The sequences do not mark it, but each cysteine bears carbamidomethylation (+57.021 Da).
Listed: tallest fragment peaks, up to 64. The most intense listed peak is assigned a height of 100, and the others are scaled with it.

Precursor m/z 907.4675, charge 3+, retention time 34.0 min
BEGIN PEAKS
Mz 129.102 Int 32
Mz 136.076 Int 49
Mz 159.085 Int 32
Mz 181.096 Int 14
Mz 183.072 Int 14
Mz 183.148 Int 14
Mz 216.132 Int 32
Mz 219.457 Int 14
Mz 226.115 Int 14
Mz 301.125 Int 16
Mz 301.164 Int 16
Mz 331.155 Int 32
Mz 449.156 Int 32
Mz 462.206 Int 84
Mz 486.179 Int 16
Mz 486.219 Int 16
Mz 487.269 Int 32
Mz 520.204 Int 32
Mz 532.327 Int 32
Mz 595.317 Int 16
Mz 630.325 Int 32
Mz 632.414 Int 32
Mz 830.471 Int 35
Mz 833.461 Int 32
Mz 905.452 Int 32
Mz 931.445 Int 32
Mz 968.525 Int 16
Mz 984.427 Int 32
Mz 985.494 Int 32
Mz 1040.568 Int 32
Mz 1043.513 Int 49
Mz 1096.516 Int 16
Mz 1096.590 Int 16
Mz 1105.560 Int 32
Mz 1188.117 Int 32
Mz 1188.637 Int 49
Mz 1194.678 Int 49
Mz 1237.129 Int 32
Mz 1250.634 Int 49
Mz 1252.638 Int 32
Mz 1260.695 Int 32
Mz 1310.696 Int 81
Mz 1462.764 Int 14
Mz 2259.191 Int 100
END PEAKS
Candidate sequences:
  SKMDPLWNAVVVAGFNDDKTPFLR [0.90]
Molecular formula: C124H190N32O35S; Mass error: +0.5 ppm; Explained intensity: 25%; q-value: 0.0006; Order taken from the database: S1-K2, M3-D4, P5-A9, V10-G14, N16-T20, P21-R24
Annotated peaks: 532.327 y4, 1105.560 y9, 1252.638 y10 +F, 2259.191 y20, 216.132 b2 +SK, 462.206 b4 +MD, 1043.513 b9

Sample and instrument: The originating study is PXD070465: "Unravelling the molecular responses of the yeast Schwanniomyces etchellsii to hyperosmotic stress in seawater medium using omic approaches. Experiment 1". Experimental condition: organism: Schwanniomyces etchellsii; strain: CECT 11406; material: yeast cells. The enzyme used for digestion was trypsin. Acquisition was done on TripleTOF 6600+.